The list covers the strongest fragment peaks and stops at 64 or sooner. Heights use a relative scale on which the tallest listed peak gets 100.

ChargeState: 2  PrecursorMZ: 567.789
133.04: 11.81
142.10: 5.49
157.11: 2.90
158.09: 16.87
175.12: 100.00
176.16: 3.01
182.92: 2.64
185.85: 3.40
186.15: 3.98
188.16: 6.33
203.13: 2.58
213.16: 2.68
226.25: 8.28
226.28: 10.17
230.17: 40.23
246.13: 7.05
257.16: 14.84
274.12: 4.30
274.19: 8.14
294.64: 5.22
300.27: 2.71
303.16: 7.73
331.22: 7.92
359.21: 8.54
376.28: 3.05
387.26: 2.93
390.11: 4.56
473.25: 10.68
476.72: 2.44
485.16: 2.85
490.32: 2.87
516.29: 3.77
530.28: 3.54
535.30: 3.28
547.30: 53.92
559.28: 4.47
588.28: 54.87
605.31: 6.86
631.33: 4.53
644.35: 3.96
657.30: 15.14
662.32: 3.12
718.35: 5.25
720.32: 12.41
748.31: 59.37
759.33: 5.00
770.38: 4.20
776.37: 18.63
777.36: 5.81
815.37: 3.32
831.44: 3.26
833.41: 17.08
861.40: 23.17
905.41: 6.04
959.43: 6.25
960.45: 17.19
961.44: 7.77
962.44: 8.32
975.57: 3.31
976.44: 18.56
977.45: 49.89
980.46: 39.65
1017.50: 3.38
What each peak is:
| m/z | ion |
|---|---|
| 133.04 | immonium C(cam) |
| 157.11 | y1-H2O |
| 158.09 | y1-NH3 |
| 175.12 | y1 |
| 213.16 | int(IV) |
| 230.17 | cleaved tag |
| 246.13 | int(C(+57.02)I-CO) |
| 257.16 | y2-NH3 |
| 274.12 | int(C(+57.02)I) |
| 274.19 | y2 |
| 331.22 | a1 |
| 359.21 | b1 |
| 387.26 | y3 |
| 390.11 | int(NDC(+57.02)) |
| 473.25 | b2 |
| 530.28 | y4-NH3 |
| 547.30 | y4 |
| 559.28 | p-NH3 2+ |
| 588.28 | b3 |
| 662.32 | y5 |
| 720.32 | a4 |
| 748.31 | b4 |
| 759.33 | y6-NH3 |
| 776.37 | y6 |
| 833.41 | a5 |
| 861.40 | b5 |
| 960.45 | b6 |
Proposed sequence: (+229.16)-ENDC(+57.02)IVR
Est. probability: 0.99
Modifications: a TMT 6/10/11-plex tag on the N-terminus and carbamidomethylation on C4
Share of listed intensity explained: 65%
Backbone bonds with an ion: 6 of 6
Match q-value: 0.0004
Source protein: Partitioning defective 3 homolog (PARD3, Q8TEW0)
Position in protein: 320-326
Observed mass: 1133.563 Da
Residues the ladder does not order: none

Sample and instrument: The specimen is from Homo sapiens. Digestion protease: trypsin. Spectra were acquired by HCD fragmentation; the instrument was Orbitrap Fusion.